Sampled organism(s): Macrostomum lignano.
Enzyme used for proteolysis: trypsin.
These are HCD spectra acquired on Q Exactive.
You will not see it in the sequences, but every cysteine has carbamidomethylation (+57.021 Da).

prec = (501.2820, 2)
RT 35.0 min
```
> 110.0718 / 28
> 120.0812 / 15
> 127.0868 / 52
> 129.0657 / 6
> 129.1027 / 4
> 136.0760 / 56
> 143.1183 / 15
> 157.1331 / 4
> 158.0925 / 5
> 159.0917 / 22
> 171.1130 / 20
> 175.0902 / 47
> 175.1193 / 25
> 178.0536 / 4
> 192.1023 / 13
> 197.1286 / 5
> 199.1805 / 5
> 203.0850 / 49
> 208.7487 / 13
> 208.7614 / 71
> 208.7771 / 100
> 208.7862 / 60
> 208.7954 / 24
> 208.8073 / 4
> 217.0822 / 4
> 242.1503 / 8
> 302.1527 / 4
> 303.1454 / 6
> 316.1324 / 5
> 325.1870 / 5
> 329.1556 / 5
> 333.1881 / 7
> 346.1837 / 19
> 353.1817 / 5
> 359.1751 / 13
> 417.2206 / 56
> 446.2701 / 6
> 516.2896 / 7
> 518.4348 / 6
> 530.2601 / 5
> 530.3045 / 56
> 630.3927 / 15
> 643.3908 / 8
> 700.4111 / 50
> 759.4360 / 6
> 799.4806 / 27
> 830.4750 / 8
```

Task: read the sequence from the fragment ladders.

Charge 2+ and m/z 501.2820 put the neutral mass of the precursor at 1000.549 Da.

Take water plus a proton (19.018) as the start and read the y series from the C-terminus:
y1 175.1193: +156.1015 = R
y? 346.1837: +171.0644 = a gap, perhaps G + N
y? 417.2206: +71.0369 = A
y? 530.3045: +113.0839 = L/I
y? 643.3908: +113.0863 = L/I
y? 700.4111: +57.0203 = G
y? 799.4806: +99.0695 = V
How far from the last y ion to MH+? 202.08 = a gap, perhaps A + M, or D + S, or T + T

b-ion series, N-terminus onward, starting at 1.007 (a proton):
b2 203.0850: +202.0777 = a gap, perhaps A + M, or D + S, or T + T
b3 302.1527: +99.0677 = V
b4 359.1751: +57.0224 = G

Putting the steps together: <gap 202.0777>VGLLA<gap 171.0644>R. This is not a full sequence. I and L are not distinguished.

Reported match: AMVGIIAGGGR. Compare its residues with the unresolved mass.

202.0777 = AM (calculated 202.078)
171.0644 = GGG (calculated 171.064)
Peptide mass: 1000.549 Da (calculated).

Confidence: 0.99
Assigned peaks: {"y1": 175.1193, "y4": 346.1837, "y5": 417.2206, "y6": 530.3045, "y7": 643.3908, "y8": 700.4111, "y9": 799.4806, "b2": 203.0850, "b3": 302.1527, "b4": 359.1751, "y1-NH3": 158.0925, "y4-NH3": 329.1556, "a2": 175.0902, "internal-IAG": 242.1503}